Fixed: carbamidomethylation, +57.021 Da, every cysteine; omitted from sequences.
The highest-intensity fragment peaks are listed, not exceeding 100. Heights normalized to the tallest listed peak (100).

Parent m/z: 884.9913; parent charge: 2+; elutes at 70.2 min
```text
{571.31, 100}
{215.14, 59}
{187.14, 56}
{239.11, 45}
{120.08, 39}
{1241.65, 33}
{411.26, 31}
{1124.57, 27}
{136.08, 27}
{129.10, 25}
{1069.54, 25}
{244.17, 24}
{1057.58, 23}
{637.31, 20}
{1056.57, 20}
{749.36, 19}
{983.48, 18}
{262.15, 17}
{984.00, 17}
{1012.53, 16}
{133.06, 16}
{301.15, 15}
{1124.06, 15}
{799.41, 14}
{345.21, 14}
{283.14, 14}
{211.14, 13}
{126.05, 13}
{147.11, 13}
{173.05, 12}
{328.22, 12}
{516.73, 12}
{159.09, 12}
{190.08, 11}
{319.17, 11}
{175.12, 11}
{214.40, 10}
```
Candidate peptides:
1. TLLTVTQNVEVPETPK (prob. 0.99)
Mods: none
Elemental formula: C78H133N19O27
Precursor error: +3.5 ppm
Matched intensity: 45%
Protein: Melanoma-associated antigen D2 (MAGED2, Q9UNF1)
Residues: 29-44
Protein's organism: Homo sapiens
Peptide ends: one end was not made by the enzyme
Residues whose order the peaks leave open: T1-L2, T4-V5, T6-Q7, N8-V11, P12-E13
Identified fragments: 147.11 is y1, 244.17 is y2, 345.21 is y3, 571.31 is y5, 1012.53 is y9, 1241.65 is y11, 215.14 is b2, 328.22 is b3, 129.10 is y1-18, 411.26 is b4-18, 187.14 is a2

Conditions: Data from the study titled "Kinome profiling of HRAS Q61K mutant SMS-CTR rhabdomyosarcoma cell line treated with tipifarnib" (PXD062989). The origin of the sample is Homo sapiens. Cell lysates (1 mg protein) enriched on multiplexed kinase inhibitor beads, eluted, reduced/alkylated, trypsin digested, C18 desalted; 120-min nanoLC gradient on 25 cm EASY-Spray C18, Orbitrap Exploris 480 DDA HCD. Recorded for this sample: strain: SMS-CTR; material: rhabdomyosarcoma cell line; genotype: HRAS Q61K mutant; extract: multiplexed kinase inhibitor bead enrichment. Peptides were produced with trypsin as the protease. Note that fragmentation was by HCD.